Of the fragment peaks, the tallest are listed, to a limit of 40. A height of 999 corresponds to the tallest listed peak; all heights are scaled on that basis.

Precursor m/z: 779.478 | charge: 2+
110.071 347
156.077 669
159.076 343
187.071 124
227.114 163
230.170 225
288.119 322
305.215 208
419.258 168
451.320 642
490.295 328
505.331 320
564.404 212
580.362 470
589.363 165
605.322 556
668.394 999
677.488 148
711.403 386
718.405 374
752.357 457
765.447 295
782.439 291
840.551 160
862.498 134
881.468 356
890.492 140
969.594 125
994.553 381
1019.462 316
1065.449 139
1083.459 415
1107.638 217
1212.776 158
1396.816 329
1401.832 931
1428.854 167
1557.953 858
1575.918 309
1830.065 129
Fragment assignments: p+ (1557.95) | y1+ (451.32) | b6+ (994.55) | b4+ (718.41) | b5+ (881.47) | b2+ (490.30) | b7+ (1107.64) | y2+ (564.40) | tag ion (305.22) | b3+ (589.36) | y4+ (840.55) | y3+ (677.49) | y5+ (969.59)
Top candidate: [TMTpro]-GQVEYLLK[TMTpro] (confidence 0.99)
Modified residues: a TMTpro tag on the N-terminus and a TMTpro tag on K8 | Formula: C60[13C]14H122N12[15N]4O19 | Calculated mass: 1556.9423 Da | Backbone bonds with an ion: 6 of 7 | From protein: Cbx5 protein (Cbx5, B2RYU7) | Residues: 33-40 | Precursor neutral mass: 1556.941 Da | Stretches of unproven order: G1-Q2

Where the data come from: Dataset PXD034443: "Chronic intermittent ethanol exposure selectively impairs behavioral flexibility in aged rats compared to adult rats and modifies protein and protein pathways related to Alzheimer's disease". Organism: Rattus norvegicus. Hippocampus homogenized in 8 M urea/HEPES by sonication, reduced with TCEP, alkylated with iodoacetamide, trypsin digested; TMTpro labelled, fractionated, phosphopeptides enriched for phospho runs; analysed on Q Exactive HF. Conditions of this sample: material: hippocampus; time: young adult (8 weeks old at start); tmt mix: ethanol gavage and water gavage rats; fraction: 7. Digestion was done with trypsin. The experiment used Q Exactive HF as its mass spectrometer.